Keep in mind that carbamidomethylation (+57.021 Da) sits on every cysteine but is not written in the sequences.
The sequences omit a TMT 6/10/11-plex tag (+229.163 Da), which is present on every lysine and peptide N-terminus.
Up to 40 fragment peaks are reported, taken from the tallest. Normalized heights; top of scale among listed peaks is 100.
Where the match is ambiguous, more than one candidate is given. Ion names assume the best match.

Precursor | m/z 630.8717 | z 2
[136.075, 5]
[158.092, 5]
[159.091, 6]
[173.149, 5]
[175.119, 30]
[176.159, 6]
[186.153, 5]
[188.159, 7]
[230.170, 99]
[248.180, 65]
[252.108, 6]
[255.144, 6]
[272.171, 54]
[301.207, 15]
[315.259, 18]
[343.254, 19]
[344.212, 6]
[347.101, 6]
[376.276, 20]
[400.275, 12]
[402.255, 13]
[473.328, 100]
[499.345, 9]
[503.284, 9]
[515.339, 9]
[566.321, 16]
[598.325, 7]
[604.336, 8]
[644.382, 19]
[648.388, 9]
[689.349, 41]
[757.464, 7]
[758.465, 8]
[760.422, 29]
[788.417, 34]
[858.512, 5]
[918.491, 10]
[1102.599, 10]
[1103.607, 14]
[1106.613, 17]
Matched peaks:
- 376.276: y1
- 473.328: y2
- 758.465: y5
- 918.491: y6
- 343.254: b1
- 503.284: b2
- 689.349: b4
- 788.417: b5
- 315.259: a1
- 604.336: a3
- 760.422: a5
- 347.101: internal CEG
- 230.170: whole tag
Sequences that fit:
- LCEGVPK [high]
Mods: only the fixed ones
Formula: C50[13C]8H99N11[15N]2O15S
Mass error: -2.0 ppm
From protein: TBC1 domain family member 2B (TBC1D2B, Q9UPU7)

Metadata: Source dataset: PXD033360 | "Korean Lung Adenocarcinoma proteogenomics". Organism: Homo sapiens. Experimental condition: material: lung tissue; clinical group: never-smoker lung adenocarcinoma without EGFR or ALK alteration; extract: tryptic peptides, high-pH reversed-phase fraction, global proteome; fraction: 23. Proteins were cut into peptides with trypsin. Measured on Q Exactive (HCD).